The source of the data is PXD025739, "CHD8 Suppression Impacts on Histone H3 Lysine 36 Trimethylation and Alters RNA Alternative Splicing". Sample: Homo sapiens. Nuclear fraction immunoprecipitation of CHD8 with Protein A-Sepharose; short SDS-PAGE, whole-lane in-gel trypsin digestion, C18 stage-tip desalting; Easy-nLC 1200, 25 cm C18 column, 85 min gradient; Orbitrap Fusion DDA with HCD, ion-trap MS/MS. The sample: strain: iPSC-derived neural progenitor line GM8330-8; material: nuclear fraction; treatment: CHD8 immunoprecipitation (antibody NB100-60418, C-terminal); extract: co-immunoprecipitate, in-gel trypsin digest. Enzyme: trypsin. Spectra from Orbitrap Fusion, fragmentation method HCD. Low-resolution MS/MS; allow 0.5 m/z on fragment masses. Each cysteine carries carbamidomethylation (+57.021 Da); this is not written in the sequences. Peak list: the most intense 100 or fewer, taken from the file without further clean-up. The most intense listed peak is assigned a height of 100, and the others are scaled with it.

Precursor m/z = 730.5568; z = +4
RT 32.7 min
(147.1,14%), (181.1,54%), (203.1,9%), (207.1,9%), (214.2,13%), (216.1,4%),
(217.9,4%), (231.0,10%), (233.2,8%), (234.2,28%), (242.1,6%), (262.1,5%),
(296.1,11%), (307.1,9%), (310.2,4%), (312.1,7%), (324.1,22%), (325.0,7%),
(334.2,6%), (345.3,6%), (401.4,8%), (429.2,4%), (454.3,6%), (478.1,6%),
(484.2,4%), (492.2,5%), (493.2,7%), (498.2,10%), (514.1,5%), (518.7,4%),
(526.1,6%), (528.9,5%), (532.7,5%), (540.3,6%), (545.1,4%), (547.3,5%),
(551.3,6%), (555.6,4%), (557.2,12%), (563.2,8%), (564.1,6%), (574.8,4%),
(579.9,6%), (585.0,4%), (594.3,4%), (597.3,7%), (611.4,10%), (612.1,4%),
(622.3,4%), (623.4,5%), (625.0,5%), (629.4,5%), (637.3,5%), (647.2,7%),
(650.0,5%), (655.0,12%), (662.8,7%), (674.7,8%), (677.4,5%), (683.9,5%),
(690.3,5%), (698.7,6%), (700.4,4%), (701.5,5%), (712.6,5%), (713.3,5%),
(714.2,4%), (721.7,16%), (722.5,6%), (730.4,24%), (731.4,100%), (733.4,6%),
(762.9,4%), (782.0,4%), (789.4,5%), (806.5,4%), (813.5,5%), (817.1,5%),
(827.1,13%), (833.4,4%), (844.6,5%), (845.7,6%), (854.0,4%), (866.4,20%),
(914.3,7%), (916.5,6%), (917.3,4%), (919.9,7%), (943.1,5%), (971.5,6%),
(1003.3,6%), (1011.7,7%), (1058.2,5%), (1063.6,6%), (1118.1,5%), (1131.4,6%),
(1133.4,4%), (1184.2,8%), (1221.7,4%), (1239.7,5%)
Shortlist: {"YCTETSGVHGDSPYGSGTM[+15.9949]DTHSLESK": 0.99}
Formula: C119H179N33O49S2
Error: +0.3 ppm
Backbone bonds with an ion: 15 of 26
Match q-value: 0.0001
Source protein: Supervillin (SVIL, O95425)
Stretches of unproven order: Y1-C2, T3-T5, S6-V8, D11-S12, P13-G15, G17-T18, S23-E25
Peak identities: 234.2 -> y2 | 324.1 -> b2 | 866.4 -> y25 3+ | 147.1 -> y1 | 655.0 -> b5 or y12 2+ | 296.1 -> a2 | 611.4 -> y11 2+ | 563.2 -> y5 | 401.4 -> y7 2+ | 1011.7 -> y19 2+ | 914.3 -> y17 2+ | 916.5 -> y8 | 1063.6 -> y9 | 813.5 -> y15 2+ | 943.1 -> y18 2+ | 216.1 -> y2-H2O | 806.5 -> b15 2+ | 1221.7 -> y11 | 1133.4 -> y22 2+ | 700.4 -> y6 | 545.1 -> y5-H2O